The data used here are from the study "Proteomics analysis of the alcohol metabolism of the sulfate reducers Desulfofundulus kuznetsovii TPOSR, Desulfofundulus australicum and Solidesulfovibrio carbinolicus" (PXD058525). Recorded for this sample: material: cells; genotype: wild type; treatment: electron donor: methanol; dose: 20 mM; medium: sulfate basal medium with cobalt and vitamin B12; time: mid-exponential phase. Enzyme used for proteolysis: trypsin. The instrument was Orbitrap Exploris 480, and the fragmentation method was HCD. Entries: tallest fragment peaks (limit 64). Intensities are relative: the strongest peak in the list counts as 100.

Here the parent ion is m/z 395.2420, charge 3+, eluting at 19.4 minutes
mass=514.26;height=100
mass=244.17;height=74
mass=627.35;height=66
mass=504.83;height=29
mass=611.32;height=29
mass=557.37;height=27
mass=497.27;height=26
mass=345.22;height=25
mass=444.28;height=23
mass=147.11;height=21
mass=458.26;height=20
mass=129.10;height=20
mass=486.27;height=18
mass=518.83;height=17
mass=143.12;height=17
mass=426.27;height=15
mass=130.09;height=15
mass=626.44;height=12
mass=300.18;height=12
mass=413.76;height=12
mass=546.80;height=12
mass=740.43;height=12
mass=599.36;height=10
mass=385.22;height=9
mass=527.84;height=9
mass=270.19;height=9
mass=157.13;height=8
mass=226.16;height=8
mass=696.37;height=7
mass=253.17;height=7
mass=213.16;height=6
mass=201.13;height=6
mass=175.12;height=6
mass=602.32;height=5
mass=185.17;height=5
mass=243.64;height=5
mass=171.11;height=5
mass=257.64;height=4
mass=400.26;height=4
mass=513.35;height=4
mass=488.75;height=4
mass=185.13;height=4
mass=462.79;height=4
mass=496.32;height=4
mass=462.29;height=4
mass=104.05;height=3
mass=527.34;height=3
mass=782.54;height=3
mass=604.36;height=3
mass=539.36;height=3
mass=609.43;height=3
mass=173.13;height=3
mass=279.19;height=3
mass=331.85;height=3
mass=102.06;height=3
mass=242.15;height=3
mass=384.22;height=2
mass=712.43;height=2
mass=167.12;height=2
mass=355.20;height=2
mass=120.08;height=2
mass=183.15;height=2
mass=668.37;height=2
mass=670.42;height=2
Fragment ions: 147.11: y1; 244.17: y2; 345.22: y3; 444.28: y4; 557.37: y5; 279.19: y5++; 270.19: b2; 385.22: b3; 514.26: b4; 257.64: b4++; 627.35: b5; 740.43: b6; 129.10: y1-H2O; 130.09: y1-NH3; 226.16: y2-H2O; 426.27: y4-H2O; 539.36: y5-H2O; 253.17: b2-NH3; 486.27: a4; 599.36: a5; 173.13: internal-VT-CO; 185.17: internal-LV-CO; 201.13: internal-VT; 213.16: internal-LV; 102.06: imm E
Interpretation: LRDEILVTPK (99%)
PTMs: none; Elemental formula: C53H94N14O16; Theoretical neutral mass: 1182.6972 Da; Error: +5.9 ppm; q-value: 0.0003; Observed mass: 1182.704 Da